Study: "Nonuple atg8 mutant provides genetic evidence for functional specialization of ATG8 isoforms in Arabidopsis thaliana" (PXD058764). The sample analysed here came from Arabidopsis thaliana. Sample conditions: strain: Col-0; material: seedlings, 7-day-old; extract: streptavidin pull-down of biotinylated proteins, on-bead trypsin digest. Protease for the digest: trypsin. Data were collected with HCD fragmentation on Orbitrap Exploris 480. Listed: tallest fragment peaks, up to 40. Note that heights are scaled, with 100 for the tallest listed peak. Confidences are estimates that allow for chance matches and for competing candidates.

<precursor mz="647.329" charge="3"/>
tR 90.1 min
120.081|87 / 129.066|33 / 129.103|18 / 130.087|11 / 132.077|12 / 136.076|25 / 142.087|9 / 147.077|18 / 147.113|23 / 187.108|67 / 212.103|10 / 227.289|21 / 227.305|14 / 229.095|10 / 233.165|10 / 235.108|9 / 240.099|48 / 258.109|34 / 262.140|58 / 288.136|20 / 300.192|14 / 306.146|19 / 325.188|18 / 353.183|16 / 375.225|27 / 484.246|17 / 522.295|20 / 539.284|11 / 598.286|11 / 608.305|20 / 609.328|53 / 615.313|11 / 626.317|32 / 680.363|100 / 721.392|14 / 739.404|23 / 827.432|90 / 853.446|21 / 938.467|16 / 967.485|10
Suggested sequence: EQIK(cm)SLNNQFASFIDK - likely
Peak labels:
147.11,y1
262.14,y2
375.23,y3
522.30,y4
609.33,y5
680.36,y6
827.43,y7
258.11,b2
129.10,y1-H2O
130.09,y1-NH3
938.47,y8-NH3
240.10,b2-H2O
353.18,b3-H2O
539.28,b4-H2O
626.32,b5-H2O
739.40,b6-H2O
853.45,b7-H2O
967.49,b8-H2O
484.25,b8-H2O²⁺
229.10,internal-NN
235.11,internal-SF
288.14,internal-FAS-H2O
300.19,internal-IK(cm)
306.15,internal-FAS
120.08,imm F